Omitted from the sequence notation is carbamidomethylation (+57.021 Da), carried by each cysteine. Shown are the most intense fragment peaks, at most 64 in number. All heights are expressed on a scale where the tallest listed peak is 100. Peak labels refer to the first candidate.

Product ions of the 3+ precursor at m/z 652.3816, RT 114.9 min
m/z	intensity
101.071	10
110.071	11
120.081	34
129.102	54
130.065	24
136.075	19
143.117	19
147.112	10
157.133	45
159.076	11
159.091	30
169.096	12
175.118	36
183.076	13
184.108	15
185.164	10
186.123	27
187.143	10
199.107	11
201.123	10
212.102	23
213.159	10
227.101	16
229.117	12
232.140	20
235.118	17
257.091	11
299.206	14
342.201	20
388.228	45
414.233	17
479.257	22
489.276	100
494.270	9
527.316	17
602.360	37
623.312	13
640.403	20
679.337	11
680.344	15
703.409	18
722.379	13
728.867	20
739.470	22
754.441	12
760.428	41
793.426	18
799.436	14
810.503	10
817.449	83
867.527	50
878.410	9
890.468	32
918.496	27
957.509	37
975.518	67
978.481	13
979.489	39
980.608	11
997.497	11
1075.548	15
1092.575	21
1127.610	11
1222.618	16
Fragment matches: 175.118 is y1 +R, 232.140 is y2 +G, 388.228 is y4 +GV, 489.276 is y5 +T, 602.360 is y6 +I, 703.409 is y7 +T, 760.428 is y8 +G, 817.449 is y9 +G, 918.496 is y10 +T, 975.518 is y11 +G, 186.123 is b2 +GK, 299.206 is b3 +I, 414.233 is b4 +D, 527.316 is b5 +I, 640.403 is b6 +L, 739.470 is b7 +V, 810.503 is b8 +A, 867.527 is b9 +G, 980.608 is b10 +I, 799.436 is y9-18, 957.509 is y11-18, 479.257 is y11-18^2, 1127.610 is y13-18, 169.096 is b2-17, 199.107 is b4-17^2, 159.076 is internal-GT, 185.164 is internal-LV-28, 201.123 is internal-ID-28, 213.159 is internal-LV, 229.117 is internal-ID, 342.201 is internal-IDI
Match: GKIDILVAGIGTGGTITGVGR, probability 99%
PTMs: none
Elemental formula: C85H151N25O27
Calculated monoisotopic mass: 1954.1211 Da
Precursor error: +0.9 ppm
Bond coverage: 18 of 20
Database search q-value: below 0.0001
From protein: Cysteine synthase, chloroplastic/chromoplastic (OASB, P47999)
Protein positions: 241-261
Order not fixed by the main ion series: G1-K2, G18-V19

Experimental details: The protein sample was treated with trypsin for digestion. Measured on Q Exactive HF (HCD).